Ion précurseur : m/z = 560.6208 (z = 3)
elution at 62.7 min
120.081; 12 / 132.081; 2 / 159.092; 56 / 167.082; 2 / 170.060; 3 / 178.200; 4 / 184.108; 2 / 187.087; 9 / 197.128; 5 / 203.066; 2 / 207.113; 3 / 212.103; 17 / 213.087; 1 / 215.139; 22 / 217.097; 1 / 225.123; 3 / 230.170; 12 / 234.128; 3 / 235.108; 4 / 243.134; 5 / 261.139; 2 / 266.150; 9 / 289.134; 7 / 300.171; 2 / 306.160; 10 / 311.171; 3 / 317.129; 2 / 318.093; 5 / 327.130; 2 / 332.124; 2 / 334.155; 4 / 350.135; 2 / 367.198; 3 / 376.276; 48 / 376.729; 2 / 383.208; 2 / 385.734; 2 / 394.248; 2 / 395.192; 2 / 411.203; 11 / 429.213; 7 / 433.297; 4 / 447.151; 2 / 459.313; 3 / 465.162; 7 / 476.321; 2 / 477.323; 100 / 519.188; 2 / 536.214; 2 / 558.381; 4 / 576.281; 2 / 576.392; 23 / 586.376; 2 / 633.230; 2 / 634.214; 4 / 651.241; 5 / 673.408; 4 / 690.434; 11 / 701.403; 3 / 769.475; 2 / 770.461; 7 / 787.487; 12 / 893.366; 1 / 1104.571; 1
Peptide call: ELWFSDDPNVTK[+229.1629]
ID confidence: 99%
Mods: a TMT 6/10/11-plex tag on K12 | Calculated mass: 1678.8405 Da | Intensity explained: 83% | Bonds covered: 8 of 11 | Protein match: Apoptosis-inducing factor 1, mitochondrial (Aifm1, Q9Z0X1)
Explained peaks:
mz,ion
477.323,y2
159.092,Imm-W
376.276,y1
576.392,y3
215.139,a2
212.103,PN internal
787.487,y5
120.081,Imm-F
230.170,cleaved tag
411.203,b3-H2O
690.434,y4
306.160,WF-CO internal
465.162,FSDD internal
429.213,b3
770.461,y5-NH3
243.134,b2
318.093,SDD internal
673.408,y4-NH3
334.155,WF internal
558.381,y3-H2O
235.108,FS internal
459.313,y2-H2O
207.113,FS-CO internal
311.171,PNV internal
225.123,b2-H2O
769.475,y5-H2O
184.108,PN-CO internal
394.248,y5^2+
300.171,LW internal
576.281,b4
203.066,SD internal
332.124,FSD-H2O internal
350.135,FSD internal
536.214,WFSD internal
327.130,DPN internal
385.734,y5-NH3^2+
213.087,DP internal
893.366,b7
1104.571,y8
217.097,FS-H2O internal

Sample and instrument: The sample was taken from Mus musculus. Sample conditions: run type: fraction series; material: liver; genotype: Hlcs floxed; time: 24 h fasted; tmt mix: eGFP-injected control and iCre-injected Hlcs liver knockout; fraction: 19. Peptides were produced with trypsin as the protease. MS instrument: Orbitrap Fusion Lumos | fragmentation: HCD.